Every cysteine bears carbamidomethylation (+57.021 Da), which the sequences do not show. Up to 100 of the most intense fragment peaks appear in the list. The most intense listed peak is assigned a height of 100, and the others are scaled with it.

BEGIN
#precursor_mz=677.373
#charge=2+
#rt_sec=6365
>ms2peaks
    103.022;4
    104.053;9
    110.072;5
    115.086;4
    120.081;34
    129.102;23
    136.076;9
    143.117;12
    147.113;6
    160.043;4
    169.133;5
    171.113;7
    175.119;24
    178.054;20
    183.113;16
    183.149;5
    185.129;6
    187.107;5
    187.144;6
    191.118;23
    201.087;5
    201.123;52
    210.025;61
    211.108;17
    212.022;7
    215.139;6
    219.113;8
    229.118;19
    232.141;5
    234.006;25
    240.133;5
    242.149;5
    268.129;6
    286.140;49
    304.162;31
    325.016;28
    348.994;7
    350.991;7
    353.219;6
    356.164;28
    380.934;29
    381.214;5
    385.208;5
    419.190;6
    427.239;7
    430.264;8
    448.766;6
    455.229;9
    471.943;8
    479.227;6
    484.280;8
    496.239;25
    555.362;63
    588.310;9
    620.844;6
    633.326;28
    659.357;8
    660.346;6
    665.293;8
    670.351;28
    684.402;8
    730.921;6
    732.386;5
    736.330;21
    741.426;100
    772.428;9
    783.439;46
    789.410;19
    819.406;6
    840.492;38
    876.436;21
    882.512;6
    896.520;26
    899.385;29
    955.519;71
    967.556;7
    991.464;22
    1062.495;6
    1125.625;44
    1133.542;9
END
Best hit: EVGLDVGEPLLGR 99%
PTMs: none; Elemental formula: C59H100N16O20; Source protein: Magnesium-transporting ATPase, P-type 1 (mgtA, Q9HUY5); Taxon: Pseudomonas aeruginosa; Observed mass: 1352.731 Da
Ion assignments:
y1	175.12
y2	232.14
y5	555.36
y6	684.40
y7	741.43
y8	840.49
y9	955.52
y11	1125.63
b2	229.12
b3	286.14
b2-H2O	211.11
b3-H2O	268.13
b4-H2O	381.21
b5-H2O	496.24
a2	201.12
internal GL-CO	143.12
internal GL	171.11
internal VGLD	385.21
Likely co-fragmented peptide: RPVTTDLLAADSGVTLDER, 3+, precursor 677.02. Ions: y2 304.16, y3 419.19, b6 670.35, y6 732.39, b7 783.44, y7 789.41, y8 876.44, b8 896.52, b9 967.56, y9 991.46, y11 1133.54

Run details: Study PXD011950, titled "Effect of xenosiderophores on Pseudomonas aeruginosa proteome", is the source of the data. Organism: Pseudomonas aeruginosa PAO1. The sample: strain: PAO1; material: cell lysate; medium: iron-starvation medium. Protease for the digest: trypsin. The spectra were recorded on Q Exactive.